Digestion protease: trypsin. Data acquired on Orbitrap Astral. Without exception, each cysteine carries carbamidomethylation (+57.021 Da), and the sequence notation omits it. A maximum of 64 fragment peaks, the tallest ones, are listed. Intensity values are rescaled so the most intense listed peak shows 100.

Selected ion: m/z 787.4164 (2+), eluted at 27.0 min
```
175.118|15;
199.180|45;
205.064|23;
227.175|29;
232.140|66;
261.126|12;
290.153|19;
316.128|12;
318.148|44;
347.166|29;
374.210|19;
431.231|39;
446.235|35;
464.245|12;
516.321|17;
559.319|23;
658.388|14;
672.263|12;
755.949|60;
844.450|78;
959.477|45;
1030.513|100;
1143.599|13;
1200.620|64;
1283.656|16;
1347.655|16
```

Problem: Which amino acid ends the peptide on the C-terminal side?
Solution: R, that is, arginine.

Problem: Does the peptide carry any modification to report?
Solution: Yes, it is modified: oxidation on M3.

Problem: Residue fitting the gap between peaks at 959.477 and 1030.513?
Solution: Difference 71.036, in line with alanine (A) (residue mass 71.037).

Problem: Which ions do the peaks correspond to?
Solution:
175.118 → y1
199.180 → a2
205.064 → int M(ox)G
227.175 → b2
232.140 → y2
261.126 → int IM(ox)
318.148 → int IM(ox)G
347.166 → y3
374.210 → b3
431.231 → b4
446.235 → y4
559.319 → y5
658.388 → y6
844.450 → y8
959.477 → y9
1030.513 → y10
1143.599 → y11
1200.620 → y12
1283.656 → y13-64
1347.655 → y13

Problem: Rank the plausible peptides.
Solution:
- LIM(ox)GLADGEVLVDGR	0.99

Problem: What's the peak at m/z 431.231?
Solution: m/z 431.231 is due to b4, that is, the first 4 residues (LIMG), charge 1+.

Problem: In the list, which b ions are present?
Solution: b2, b3 and b4.

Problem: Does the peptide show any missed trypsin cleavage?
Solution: Missed sites: 0.